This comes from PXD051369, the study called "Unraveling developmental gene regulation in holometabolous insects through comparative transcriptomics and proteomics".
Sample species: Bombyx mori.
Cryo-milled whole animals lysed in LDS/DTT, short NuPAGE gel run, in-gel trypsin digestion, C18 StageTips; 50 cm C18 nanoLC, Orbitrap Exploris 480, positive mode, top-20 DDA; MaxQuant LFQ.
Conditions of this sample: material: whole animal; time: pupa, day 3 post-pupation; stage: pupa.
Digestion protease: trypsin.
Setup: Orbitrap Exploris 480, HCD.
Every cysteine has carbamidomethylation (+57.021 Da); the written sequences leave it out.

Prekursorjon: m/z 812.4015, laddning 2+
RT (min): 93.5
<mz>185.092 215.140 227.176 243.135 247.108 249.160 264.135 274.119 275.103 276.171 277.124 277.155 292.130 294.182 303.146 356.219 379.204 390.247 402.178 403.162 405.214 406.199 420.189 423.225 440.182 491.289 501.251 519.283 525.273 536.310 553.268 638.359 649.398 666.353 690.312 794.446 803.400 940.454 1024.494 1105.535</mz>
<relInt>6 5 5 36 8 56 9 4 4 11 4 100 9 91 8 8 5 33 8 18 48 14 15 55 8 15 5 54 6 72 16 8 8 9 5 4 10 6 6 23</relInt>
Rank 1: QYQVPYTQEALHF [moderate]
Matched peaks:
264.135	a2+
274.119	b2-H2O+
275.103	b2-NH3+
292.130	b2+
303.146	y2+
402.178	b3-H2O+
403.162	b3-NH3+
420.189	b3+
501.251	b4-H2O+
553.268	y9++
1105.535	y9+